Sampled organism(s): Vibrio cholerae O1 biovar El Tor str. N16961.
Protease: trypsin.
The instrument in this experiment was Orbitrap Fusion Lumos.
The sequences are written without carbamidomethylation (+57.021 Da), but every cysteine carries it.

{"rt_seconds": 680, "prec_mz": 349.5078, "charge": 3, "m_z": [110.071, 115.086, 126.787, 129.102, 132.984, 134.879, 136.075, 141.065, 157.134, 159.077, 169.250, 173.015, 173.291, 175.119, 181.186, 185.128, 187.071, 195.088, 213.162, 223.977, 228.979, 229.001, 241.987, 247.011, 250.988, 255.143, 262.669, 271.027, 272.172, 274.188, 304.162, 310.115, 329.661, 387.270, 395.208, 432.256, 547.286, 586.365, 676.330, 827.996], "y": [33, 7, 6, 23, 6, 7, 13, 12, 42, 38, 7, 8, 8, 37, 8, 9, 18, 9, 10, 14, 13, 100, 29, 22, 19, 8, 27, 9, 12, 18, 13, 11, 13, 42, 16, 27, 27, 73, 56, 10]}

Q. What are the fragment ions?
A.
m/z 175.119: y1 +R
m/z 304.162: y2 +E
m/z 432.256: y3 +K
m/z 547.286: y4 +D
m/z 676.330: y5 +E
m/z 395.208: y6++ +L
m/z 187.071: b2 +DA
m/z 329.661: y5-H2O++
m/z 159.077: a2

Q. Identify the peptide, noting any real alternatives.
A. {"DAALEDKER": "99%"}

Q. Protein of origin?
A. Cell division protein FtsZ (ftsZ, Q9KPH1), residues 80 to 88.

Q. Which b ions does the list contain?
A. b2.